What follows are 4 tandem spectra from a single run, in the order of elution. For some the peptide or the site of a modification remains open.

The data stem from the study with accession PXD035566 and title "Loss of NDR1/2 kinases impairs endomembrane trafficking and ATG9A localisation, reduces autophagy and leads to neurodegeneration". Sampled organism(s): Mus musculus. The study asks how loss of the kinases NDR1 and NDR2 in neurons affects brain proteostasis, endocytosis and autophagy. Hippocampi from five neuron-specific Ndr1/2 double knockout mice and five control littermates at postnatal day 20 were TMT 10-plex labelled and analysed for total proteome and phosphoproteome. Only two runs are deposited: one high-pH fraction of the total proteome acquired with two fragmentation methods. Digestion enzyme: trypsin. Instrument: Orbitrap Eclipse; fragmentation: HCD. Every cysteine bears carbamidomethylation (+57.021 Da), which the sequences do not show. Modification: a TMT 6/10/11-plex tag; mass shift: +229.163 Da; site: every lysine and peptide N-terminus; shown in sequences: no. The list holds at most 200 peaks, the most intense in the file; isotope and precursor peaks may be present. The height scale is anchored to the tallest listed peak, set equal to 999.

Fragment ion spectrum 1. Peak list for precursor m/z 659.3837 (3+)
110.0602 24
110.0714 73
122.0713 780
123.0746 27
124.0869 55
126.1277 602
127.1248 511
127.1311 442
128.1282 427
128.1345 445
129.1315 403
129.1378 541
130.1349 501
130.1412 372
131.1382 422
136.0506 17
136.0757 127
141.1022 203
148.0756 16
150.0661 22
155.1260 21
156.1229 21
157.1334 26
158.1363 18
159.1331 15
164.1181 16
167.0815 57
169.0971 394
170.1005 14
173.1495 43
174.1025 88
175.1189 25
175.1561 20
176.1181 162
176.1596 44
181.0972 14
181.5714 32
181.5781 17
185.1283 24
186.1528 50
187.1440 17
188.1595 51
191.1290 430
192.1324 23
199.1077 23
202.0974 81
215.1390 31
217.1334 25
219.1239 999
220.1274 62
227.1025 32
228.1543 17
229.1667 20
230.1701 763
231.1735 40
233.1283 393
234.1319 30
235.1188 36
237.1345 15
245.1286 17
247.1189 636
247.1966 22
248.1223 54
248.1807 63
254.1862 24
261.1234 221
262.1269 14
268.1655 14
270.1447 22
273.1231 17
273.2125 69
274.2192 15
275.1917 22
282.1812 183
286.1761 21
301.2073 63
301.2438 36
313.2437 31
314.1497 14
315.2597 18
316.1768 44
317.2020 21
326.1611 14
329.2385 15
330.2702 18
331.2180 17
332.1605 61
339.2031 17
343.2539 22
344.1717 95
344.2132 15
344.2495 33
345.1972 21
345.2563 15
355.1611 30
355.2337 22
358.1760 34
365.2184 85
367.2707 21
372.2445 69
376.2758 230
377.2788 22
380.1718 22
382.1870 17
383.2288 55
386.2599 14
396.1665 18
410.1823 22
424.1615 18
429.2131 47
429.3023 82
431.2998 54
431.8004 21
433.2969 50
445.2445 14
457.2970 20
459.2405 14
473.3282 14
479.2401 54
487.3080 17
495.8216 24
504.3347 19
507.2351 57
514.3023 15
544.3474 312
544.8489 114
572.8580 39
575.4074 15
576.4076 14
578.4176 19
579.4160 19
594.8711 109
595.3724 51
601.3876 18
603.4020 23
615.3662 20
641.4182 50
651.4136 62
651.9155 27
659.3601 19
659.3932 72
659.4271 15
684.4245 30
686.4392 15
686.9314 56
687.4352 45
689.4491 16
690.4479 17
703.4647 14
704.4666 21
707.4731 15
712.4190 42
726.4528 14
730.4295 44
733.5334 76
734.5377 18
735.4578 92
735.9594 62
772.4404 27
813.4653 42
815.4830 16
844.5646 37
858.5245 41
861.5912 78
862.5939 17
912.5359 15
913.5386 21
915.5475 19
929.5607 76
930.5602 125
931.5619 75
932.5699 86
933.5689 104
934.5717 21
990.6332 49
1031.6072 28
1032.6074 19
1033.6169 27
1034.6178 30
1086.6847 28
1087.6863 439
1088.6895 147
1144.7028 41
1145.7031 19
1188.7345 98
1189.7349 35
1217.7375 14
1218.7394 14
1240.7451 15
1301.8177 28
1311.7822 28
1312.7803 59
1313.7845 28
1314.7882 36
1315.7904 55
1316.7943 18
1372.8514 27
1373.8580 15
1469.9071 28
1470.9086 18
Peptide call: not identified

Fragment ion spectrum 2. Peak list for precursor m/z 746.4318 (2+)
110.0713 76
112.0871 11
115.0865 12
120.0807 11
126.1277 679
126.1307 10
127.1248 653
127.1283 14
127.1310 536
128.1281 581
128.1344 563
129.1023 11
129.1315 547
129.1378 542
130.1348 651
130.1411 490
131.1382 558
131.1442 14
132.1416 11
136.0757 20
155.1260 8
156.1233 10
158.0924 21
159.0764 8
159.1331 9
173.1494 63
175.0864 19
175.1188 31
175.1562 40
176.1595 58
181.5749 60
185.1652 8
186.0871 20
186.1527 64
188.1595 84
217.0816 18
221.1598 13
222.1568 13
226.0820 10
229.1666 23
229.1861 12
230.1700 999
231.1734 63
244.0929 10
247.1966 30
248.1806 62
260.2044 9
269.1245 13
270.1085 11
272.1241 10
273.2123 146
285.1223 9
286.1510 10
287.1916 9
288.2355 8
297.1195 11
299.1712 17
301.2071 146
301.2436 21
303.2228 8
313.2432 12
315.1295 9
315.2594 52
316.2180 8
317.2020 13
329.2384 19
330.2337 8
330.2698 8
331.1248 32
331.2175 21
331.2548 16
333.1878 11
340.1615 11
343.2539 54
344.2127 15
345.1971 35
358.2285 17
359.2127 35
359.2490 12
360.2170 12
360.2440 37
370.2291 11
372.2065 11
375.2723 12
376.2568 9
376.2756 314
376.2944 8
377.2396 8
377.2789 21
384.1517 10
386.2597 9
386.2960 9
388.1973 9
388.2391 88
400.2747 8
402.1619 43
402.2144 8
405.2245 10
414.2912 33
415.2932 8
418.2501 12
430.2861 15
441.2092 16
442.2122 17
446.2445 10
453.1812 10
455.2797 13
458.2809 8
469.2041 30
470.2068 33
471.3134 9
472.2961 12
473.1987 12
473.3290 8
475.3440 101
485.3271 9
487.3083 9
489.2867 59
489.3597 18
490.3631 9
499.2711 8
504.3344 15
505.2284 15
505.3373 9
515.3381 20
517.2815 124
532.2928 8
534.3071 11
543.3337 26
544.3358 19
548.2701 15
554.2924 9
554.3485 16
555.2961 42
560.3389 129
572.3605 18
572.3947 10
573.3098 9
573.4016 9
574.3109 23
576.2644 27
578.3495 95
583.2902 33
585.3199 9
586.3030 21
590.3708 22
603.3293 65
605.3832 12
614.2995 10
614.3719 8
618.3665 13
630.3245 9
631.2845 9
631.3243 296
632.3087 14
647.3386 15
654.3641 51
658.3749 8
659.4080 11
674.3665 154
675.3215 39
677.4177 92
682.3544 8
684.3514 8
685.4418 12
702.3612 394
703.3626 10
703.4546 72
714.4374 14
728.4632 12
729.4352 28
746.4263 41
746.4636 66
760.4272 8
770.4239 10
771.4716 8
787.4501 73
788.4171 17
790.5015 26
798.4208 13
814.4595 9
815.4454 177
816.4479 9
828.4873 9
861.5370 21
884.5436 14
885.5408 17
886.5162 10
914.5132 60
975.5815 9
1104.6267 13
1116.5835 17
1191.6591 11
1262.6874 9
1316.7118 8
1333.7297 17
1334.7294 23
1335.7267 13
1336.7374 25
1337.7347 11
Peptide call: ASENAIVW(ox)K - 90%
Mass error: -0.6 ppm; Matched intensity: 78%; Bond coverage: 8 of 8; Protein match: AP-2 complex subunit mu (Ap2m1, P84091)
Peaks accounted for: 230.1700 [tag ion]; 126.1277 [reporter ion]; 127.1248 [reporter ion]; 130.1348 [reporter ion]; 128.1281 [reporter ion]; 128.1344 [reporter ion]; 131.1382 [reporter ion]; 129.1315 [reporter ion]; 129.1378 [reporter ion]; 127.1310 [reporter ion]; 130.1411 [reporter ion]; 702.3612 [b5]; 376.2756 [y1]; 631.3243 [b4]; 815.4454 [b6]; 674.3665 [a5]; 273.2123 [a1]; 301.2071 [b1]; 560.3389 [y2-H2O]; 517.2815 [b3]; 578.3495 [y2]; 677.4177 [y3]; 388.2391 [b2]; 787.4501 [a6]; 603.3293 [a4]; 231.1734 [tag ion iso1]; 914.5132 [b7]; 489.2867 [a3]; 402.1619 [internal SENA]; 746.4263 [p^2]; 360.2440 [a2]; 331.1248 [internal SEN]; 790.5015 [y4]; 377.2789 [y1 iso1]; 861.5370 [y5]; 299.1712 [internal NAI]; 1116.5835 [b8]; 131.1442 [reporter ion]; 127.1283 [reporter ion]; 798.4208 [b6-NH3]; 1104.6267 [y7]; 359.2490 [y1-NH3]; 297.1195 [internal ENA-H2O]; 1191.6591 [y8]; 370.2291 [b2-H2O]; 132.1416 [reporter ion iso1]; 659.4080 [y3-H2O]; 703.3626 [b5 iso1]; 886.5162 [a7]; 614.2995 [b4-NH3]; 126.1307 [reporter ion]; 975.5815 [y6]; 315.1295 [internal ENA]; 816.4479 [b6 iso1]; 684.3514 [b5-H2O]; 499.2711 [b3-H2O]

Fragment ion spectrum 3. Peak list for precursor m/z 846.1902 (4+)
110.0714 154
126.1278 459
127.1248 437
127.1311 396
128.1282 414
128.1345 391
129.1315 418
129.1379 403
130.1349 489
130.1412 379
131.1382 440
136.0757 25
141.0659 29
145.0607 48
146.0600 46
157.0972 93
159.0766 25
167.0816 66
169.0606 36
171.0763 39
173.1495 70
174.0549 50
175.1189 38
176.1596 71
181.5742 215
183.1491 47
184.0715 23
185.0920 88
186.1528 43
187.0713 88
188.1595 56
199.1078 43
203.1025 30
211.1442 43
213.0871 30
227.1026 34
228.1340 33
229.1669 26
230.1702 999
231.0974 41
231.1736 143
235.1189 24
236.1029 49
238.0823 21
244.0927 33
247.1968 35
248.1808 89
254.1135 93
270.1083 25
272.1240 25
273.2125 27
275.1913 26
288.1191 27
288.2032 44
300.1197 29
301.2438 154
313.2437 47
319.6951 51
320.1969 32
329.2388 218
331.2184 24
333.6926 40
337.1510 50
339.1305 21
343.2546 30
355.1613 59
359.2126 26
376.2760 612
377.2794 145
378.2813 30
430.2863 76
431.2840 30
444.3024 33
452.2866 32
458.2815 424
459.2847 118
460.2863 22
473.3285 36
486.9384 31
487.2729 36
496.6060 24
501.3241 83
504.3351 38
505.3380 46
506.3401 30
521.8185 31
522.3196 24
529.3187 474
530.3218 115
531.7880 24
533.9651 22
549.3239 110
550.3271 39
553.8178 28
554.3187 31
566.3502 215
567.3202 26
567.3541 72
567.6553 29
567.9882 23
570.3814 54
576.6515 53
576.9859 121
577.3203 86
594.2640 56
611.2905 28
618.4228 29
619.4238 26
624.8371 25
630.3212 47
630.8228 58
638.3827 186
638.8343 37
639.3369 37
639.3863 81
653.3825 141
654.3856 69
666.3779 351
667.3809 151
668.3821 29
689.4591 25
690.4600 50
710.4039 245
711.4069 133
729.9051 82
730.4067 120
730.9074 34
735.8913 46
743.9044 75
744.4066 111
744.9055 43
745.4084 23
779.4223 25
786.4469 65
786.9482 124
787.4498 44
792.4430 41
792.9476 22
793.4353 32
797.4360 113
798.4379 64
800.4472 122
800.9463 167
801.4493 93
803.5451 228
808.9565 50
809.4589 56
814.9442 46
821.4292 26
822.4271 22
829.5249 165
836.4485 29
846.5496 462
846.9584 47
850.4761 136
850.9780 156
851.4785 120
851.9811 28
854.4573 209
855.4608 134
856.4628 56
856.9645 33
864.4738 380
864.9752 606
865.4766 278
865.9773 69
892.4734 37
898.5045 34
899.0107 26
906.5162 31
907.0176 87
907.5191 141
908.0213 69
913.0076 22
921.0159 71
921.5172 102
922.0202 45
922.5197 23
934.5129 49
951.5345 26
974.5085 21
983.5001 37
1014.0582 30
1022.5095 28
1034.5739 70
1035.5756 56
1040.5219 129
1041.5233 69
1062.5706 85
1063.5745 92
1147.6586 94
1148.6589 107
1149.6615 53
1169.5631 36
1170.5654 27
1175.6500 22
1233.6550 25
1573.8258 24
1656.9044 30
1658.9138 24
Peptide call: VEAHPENNRPIIQIPSSTEGEGSGSW(kyn)K - 90%
Mass error: -1.5 ppm; Matched intensity: 71%; Bond coverage: 19 of 26; Protein match: Phospholipid phosphatase-related protein type 4 (Plppr4, Q7TME0)
Peaks accounted for: 230.1702 [tag ion]; 376.2760 [y1]; 864.9752 [b13^2 iso1]; 130.1349 [reporter ion]; 529.3187 [b3]; 126.1278 [reporter ion]; 131.1382 [reporter ion]; 127.1248 [reporter ion]; 458.2815 [b2]; 129.1315 [reporter ion]; 128.1282 [reporter ion]; 129.1379 [reporter ion]; 127.1311 [reporter ion]; 128.1345 [reporter ion]; 864.4738 [b13^2]; 130.1412 [reporter ion]; 666.3779 [b4]; 865.4766 [b13^2 iso2]; 710.4039 [y4]; 329.2388 [b1]; 566.3502 [y2]; 854.4573 [y6]; 638.3827 [a4]; 800.9463 [b12^2 iso1]; 110.0714 [imm(H)]; 301.2438 [a1]; 667.3809 [b4 iso1]; 377.2794 [y1 iso1]; 231.1736 [tag ion iso1]; 653.3825 [y3]; 855.4608 [y6 iso1]; 711.4069 [y4 iso1]; 1040.5219 [y8]; 800.4472 [b12^2]; 459.2847 [b2 iso1]; 530.3218 [b3 iso1]; 797.4360 [y5]; 744.4066 [b11^2 iso1]; 549.3239 [y2-NH3]; 921.5172 [b14^2 iso1]; 157.0972 [internal PS-CO]; 254.1135 [internal PSS-H2O]; 801.4493 [b12^2 iso2]; 187.0713 [internal EG]; 185.0920 [internal PS]; 501.3241 [a3]; 639.3863 [a4 iso1]; 430.2863 [a2]; 743.9044 [b11^2]; 567.3541 [y2 iso1]; 921.0159 [b14^2]; 865.9773 [b13^2 iso3]; 654.3856 [y3 iso1]; 1041.5233 [y8 iso1]; 167.0816 [internal PS-H2O]; 798.4379 [y5 iso1]; 630.8228 [b9-NH3^2 iso1]; 856.4628 [y6 iso2]; 576.6515 [b13^3]; 145.0607 [internal GS]; 630.3212 [b9-NH3^2]; 183.1491 [internal PI-CO]; 922.0202 [b14^2 iso2]; 211.1442 [internal PI]; 744.9055 [b11^2 iso2]; 199.1078 [internal PE-CO]; 231.0974 [internal TE]; 333.6926 [b4^2]; 550.3271 [y2-NH3 iso1]; 892.4734 [b6]; 983.5001 [y7]; 638.8343 [b9^2]; 639.3369 [b9^2 iso1]; 169.0606 [internal EG-H2O]; 1169.5631 [y9]; 227.1026 [internal PE]; 244.0927 [internal EN]; 452.2866 [internal PIIQ]; 378.2813 [y1 iso2]; 213.0871 [internal TE-H2O]; 203.1025 [internal TE-CO]; 668.3821 [b4 iso2]; 836.4485 [y6-H2O]; 611.2905 [internal PENNR]; 1022.5095 [y8-H2O]; 288.1191 [internal TEG]; 1170.5654 [y9 iso1]; 779.4223 [y5-H2O]; 272.1240 [internal PSS]; 159.0766 [internal EG-CO]; 270.1083 [internal TEG-H2O]; 235.1189 [internal HP]; 922.5197 [b14^2 iso3]; 745.4084 [b11^2 iso3]; 460.2863 [b2 iso2]; 533.9651 [b12^3]

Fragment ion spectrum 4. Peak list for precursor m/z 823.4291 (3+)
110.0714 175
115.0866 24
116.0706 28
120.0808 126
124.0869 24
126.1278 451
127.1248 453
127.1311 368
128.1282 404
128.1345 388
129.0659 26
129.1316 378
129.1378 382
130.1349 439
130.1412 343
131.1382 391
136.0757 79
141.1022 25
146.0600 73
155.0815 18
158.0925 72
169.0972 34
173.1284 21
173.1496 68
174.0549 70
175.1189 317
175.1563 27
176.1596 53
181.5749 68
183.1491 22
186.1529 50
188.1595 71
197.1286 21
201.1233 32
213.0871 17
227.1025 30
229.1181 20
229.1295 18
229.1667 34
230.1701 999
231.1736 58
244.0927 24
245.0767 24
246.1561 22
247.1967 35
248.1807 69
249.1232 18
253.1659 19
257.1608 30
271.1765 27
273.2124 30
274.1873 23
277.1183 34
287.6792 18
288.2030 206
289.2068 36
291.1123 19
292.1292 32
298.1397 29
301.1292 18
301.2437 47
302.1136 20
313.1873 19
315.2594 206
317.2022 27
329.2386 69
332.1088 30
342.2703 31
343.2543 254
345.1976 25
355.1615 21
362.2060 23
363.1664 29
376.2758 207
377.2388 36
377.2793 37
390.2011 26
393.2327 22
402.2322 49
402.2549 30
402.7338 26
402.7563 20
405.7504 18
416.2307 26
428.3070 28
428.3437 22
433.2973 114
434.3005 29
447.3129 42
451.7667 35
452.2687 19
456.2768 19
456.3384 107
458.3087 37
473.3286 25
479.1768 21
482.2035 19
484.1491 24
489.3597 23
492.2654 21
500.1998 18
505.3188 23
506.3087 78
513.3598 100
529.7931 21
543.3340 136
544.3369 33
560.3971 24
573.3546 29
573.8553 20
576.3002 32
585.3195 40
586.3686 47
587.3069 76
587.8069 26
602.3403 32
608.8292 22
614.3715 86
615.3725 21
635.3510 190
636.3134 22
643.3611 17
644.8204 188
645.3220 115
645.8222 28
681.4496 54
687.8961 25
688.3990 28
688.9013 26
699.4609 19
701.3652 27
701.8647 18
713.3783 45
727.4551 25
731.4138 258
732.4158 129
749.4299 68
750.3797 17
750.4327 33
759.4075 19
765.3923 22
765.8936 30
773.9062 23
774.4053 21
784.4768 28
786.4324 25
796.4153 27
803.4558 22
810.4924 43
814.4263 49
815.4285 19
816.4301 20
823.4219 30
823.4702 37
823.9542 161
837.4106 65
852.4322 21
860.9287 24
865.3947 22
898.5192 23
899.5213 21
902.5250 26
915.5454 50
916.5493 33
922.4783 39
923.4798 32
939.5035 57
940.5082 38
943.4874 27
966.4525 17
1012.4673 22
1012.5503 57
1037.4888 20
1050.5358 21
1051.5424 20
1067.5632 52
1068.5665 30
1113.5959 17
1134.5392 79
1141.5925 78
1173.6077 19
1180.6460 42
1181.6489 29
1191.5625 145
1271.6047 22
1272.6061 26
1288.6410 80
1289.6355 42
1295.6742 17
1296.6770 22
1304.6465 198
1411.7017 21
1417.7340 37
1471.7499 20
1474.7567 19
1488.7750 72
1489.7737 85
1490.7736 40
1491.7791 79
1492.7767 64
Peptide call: SREQTVQDDLQW(kyn)YQALVR - 90%
Mass error: -0.1 ppm; Matched intensity: 51%; Bond coverage: 13 of 17; Protein match: Metabotropic glycine receptor (Gpr158, Q8C419)
Peaks accounted for: 230.1701 [tag ion]; 127.1248 [reporter ion]; 126.1278 [reporter ion]; 130.1349 [reporter ion]; 128.1282 [reporter ion]; 131.1382 [reporter ion]; 128.1345 [reporter ion]; 129.1378 [reporter ion]; 129.1316 [reporter ion]; 127.1311 [reporter ion]; 130.1412 [reporter ion]; 175.1189 [y1]; 644.8204 [b9^2]; 645.3220 [b9^2 iso1]; 1288.6410 [b9]; 136.0757 [imm(Y)]; 587.3069 [b8^2]; 158.0925 [y1-NH3]; 749.4299 [y6]; 231.1736 [tag ion iso1]; 939.5035 [y7]; 1067.5632 [y8]; 814.4263 [b5-NH3]; 586.3686 [y5]; 713.3783 [b4-NH3]; 1180.6460 [y9]; 1289.6355 [b9 iso1]; 585.3195 [b3-NH3]; 922.4783 [y7-NH3]; 940.5082 [y7 iso1]; 458.3087 [y4]; 750.4327 [y6 iso1]; 602.3403 [b3]; 923.4798 [y7-NH3 iso1]; 765.8936 [b11^2 iso1]; 1068.5665 [y8 iso1]; 257.1608 [y2-NH3]; 1181.6489 [y9 iso1]; 645.8222 [b9^2 iso2]; 701.3652 [b10^2]; 317.2022 [b1]; 416.2307 [b5^2]; 587.8069 [b8^2 iso1]; 1272.6061 [b9-NH3 iso1]; 860.9287 [y14-H2O^2]; 274.1873 [y2]; 636.3134 [b9-NH3^2]; 1296.6770 [y10 iso1]; 1271.6047 [b9-NH3]; 765.3923 [b11^2]; 529.7931 [b7^2]; 1050.5358 [y8-NH3]; 1051.5424 [y8-NH3 iso1]; 816.4301 [b5-NH3 iso2]; 456.2768 [b2-NH3]; 815.4285 [b5-NH3 iso1]; 1173.6077 [b8]; 701.8647 [b10^2 iso1]; 1295.6742 [y10]